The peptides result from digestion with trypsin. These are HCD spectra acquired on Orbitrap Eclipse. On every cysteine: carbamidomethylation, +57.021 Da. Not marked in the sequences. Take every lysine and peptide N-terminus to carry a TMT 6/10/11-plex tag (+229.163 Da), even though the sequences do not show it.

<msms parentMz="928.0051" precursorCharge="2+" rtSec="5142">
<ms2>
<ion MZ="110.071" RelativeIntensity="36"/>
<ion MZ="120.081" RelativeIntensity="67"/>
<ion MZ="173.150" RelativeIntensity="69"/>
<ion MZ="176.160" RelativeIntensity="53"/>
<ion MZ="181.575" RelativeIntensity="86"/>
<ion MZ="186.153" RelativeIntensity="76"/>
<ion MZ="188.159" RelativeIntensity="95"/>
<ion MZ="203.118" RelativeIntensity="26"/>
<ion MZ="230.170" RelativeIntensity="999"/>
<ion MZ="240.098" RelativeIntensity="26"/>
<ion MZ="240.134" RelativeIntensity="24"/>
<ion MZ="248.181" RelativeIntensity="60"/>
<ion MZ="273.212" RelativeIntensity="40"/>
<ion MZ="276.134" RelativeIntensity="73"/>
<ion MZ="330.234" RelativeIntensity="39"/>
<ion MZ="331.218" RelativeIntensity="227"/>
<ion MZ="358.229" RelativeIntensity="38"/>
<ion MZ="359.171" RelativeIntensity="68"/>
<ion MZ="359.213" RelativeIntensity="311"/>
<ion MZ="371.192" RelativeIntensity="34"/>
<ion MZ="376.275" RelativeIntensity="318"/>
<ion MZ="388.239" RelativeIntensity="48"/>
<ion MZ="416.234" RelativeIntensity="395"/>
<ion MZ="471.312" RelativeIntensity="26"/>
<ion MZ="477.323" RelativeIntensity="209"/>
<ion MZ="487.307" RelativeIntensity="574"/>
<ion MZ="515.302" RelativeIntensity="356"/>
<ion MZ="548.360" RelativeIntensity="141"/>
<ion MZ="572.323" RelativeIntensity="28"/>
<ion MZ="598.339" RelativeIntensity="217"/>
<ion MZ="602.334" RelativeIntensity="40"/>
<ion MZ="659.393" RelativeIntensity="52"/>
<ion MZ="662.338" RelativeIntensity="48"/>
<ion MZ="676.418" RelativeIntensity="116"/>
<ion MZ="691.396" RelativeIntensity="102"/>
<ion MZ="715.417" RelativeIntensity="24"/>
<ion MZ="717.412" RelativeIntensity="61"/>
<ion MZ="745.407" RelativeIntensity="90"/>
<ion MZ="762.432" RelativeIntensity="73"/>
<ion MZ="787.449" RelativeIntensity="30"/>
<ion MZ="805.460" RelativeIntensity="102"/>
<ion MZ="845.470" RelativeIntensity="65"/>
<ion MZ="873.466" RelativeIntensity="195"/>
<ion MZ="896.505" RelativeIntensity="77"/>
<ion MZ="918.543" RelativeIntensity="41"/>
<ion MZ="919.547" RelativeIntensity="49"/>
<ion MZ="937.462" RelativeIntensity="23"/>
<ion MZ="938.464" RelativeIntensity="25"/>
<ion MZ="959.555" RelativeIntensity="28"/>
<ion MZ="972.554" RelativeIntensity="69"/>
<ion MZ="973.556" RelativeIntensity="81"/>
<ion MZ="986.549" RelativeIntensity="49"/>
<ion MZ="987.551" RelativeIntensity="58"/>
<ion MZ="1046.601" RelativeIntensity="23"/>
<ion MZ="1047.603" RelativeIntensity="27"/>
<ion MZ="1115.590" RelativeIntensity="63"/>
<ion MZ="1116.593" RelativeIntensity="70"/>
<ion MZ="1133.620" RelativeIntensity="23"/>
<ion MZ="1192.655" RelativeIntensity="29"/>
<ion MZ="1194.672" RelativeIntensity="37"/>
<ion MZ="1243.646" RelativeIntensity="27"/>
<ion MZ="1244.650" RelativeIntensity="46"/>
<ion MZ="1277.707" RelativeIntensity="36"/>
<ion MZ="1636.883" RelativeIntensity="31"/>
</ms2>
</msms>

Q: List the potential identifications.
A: EGVM[Oxidation]FQIEQATK
Match probability: 99%
Competing matches: none

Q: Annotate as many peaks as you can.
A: [(376.275, "y1"), (477.323, "y2"), (548.360, "y3"), (676.418, "y4"), (805.460, "y5"), (918.543, "y6"), (1046.601, "y7"), (359.213, "b1"), (416.234, "b2"), (515.302, "b3"), (662.338, "b4"), (937.462, "b6"), (659.393, "y4-NH3"), (787.449, "y5-H2O"), (598.339, "b4-CH4SO"), (745.407, "b5-CH4SO"), (873.466, "b6-CH4SO"), (986.549, "b7-CH4SO"), (1115.590, "b8-CH4SO"), (1243.646, "b9-CH4SO"), (331.218, "a1"), (388.239, "a2"), (487.307, "a3"), (276.134, "internal-FQ"), (371.192, "internal-QIE"), (120.081, "imm(F)"), (230.170, "intact tag"), (938.464, "b6 iso1"), (987.551, "b7-CH4SO iso1"), (1047.603, "y7 iso1"), (1116.593, "b8-CH4SO iso1")]

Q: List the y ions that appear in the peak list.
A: y1, y2, y3, y4, y5, y6 and y7.

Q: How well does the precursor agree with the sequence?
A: Theoretical m/z = 928.0054, thus error = -0.3 ppm.